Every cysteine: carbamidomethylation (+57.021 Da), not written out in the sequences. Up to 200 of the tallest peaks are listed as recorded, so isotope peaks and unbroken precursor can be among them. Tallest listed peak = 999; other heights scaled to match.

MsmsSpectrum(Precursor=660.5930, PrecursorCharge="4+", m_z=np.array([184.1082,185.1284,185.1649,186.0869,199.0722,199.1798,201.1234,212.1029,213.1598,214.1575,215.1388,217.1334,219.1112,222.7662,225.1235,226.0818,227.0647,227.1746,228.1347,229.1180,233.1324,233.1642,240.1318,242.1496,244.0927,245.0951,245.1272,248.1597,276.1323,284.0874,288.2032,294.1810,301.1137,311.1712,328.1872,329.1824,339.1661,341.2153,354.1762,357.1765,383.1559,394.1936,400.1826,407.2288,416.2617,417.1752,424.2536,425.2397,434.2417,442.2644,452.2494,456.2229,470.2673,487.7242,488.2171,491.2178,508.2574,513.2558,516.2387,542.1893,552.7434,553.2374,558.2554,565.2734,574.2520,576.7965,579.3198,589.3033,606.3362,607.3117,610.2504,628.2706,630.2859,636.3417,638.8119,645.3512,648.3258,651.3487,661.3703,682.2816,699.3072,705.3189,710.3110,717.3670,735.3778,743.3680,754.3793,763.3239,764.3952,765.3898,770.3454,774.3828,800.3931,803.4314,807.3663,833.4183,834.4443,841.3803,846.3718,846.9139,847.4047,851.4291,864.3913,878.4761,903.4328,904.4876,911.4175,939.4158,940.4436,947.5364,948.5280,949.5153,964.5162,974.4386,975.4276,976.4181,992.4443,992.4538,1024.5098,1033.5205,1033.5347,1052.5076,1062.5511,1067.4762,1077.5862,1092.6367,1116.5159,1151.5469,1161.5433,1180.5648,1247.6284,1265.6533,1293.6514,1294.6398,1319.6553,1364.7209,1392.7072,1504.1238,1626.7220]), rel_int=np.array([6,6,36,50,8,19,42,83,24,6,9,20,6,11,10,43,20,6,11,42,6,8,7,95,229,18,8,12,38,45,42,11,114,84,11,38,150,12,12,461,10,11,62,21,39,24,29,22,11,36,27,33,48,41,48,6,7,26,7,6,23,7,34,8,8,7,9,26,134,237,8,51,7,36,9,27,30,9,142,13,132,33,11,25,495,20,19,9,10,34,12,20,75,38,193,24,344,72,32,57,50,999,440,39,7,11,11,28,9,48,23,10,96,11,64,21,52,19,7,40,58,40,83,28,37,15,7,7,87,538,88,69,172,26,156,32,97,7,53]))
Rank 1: LQVEHPVTEM[+15.9949]IVGQDLVEW[+3.9949]QIR
Est. probability: 90%
Other candidates: nothing close
Mods: oxidation on M10 and oxidation to kynurenine on W19
Molecular formula: C116H187N31O37S
Calculated mass: 2638.3425 Da
Precursor mass error: +0.2 ppm
Matched intensity: 44%
Bond coverage: 17 of 21
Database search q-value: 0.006
Measured neutral mass: 2638.343 Da
Order taken from the database: L1-Q2, P6-V7, G13-Q14, I21-R22
Peaks accounted for: 288.20: y2, 416.26: y3, 606.34: y4, 735.38: y5, 834.44: y6, 947.54: y7, 1062.55: y8, 1247.63: y10, 242.15: b2, 341.22: b3, 470.27: b4, 607.31: b5, 803.43: b7, 904.49: b8, 1033.53: b9, 1180.56: b10, 1293.65: b11, 1392.71: b12, 846.91: b15(2+), 717.37: y5-H2O, 225.12: b2-NH3, 452.25: b4-H2O, 589.30: b5-H2O, 508.26: b9-H2O(2+), 638.81: b11-NH3(2+), 214.16: a2, 442.26: a4, 579.32: a5, 1265.65: a11, 1364.72: a12, 301.11: internal GQD, 328.19: internal DLV, 339.17: internal QVE-H2O, 357.18: internal QVE, 400.18: internal VGQD, 491.22: internal TEM[+15.9949]I, 574.25: internal PVTEM[+15.9949]

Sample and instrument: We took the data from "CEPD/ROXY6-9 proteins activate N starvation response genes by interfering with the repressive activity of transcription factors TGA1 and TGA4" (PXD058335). The sample derives from Arabidopsis thaliana. Conditions of this sample: strain: Col-0; material: root; treatment: biotin 150 µM, 1 h; extract: streptavidin pull-down of biotinylated proteins. enzyme=trypsin. For these measurements the instrument was Q Exactive HF. Processing: isotope clusters collapsed and converted to charge 1; other peaks left as measured.